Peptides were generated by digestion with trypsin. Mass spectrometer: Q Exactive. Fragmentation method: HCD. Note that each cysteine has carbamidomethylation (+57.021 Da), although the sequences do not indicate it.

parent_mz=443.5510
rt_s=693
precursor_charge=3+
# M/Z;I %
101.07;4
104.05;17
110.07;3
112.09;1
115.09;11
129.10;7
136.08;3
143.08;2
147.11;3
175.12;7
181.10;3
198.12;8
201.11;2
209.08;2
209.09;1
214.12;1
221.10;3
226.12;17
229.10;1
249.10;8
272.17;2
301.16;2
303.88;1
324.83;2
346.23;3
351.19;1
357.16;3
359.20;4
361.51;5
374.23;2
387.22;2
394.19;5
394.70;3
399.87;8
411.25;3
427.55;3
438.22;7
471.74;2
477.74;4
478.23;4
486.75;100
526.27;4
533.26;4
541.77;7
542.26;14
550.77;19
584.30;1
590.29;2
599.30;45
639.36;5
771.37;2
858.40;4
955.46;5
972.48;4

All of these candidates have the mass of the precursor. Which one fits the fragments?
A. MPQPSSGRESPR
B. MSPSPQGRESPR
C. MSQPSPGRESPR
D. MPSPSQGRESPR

A, i.e. MPQPSSGRESPR. Count the b and y ions that match: 12 for A, 5 for B, 5 for C and 7 for D.

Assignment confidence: confident
Fragment annotation: 486.75 y9^2 | 599.30 y11^2 | 550.77 y10^2 | 104.05 immonium M | 226.12 int PQ | 542.26 y10-NH3^2 | 399.87 y11^3 | 198.12 int PQ-CO | 438.22 y8^2 | 541.77 y10-H2O^2 | 175.12 y1 | 955.46 y9-NH3 | 478.23 y9-NH3^2 | 477.74 y9-H2O^2 | 972.48 y9 | 101.07 immonium Q | 858.40 y8-NH3 | 359.20 y3 | 357.16 b3 | 394.70 y7^2 | 201.11 a2 | 771.37 y7-NH3 | 324.83 y9^3 | 590.29 y11-H2O^2 | 272.17 y2 | 229.10 b2 | 112.09 immonium R-NH3 | 351.19 y6^2